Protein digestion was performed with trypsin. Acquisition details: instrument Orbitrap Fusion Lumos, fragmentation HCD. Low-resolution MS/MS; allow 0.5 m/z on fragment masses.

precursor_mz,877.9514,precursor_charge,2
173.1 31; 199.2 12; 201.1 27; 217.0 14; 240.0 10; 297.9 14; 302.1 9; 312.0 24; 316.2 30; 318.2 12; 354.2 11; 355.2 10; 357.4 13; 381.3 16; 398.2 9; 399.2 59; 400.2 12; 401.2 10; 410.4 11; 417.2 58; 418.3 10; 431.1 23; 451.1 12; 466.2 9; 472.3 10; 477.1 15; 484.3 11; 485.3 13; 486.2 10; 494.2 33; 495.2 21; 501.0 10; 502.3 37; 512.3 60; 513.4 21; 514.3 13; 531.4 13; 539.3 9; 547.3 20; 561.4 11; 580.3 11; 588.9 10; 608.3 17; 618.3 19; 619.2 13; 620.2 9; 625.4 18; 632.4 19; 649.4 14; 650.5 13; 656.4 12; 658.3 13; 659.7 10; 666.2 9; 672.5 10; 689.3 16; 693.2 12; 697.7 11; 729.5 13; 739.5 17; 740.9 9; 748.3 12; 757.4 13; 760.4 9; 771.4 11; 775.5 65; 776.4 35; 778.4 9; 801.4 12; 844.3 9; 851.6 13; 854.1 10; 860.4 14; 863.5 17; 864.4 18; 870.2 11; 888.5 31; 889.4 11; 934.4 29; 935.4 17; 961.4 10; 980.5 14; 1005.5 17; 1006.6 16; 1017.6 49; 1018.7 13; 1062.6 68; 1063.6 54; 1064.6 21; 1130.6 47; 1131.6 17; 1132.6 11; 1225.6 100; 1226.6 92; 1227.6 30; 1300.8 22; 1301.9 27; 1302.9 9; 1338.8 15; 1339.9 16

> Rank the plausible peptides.
SLDTIYGAADVFANAVK (near certain, 99%)

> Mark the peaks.
502.3 → y_5
649.4 → y_6
748.3 → y_7
863.5 → y_8
934.4 → y_9
1005.5 → y_10
1062.6 → y_11
1225.6 → y_12
1338.8 → y_13
201.1 → b_2
316.2 → b_3
417.2 → b_4
484.3 → y_5-H2O
485.3 → y_5-NH3
399.2 → b_4-H2O
512.3 → b_5-H2O
173.1 → a_2
400.2 → b_4-H2O+i
418.3 → b_4+i
513.4 → b_5-H2O+i
935.4 → y_9+i
1063.6 → y_11+i
1226.6 → y_12+i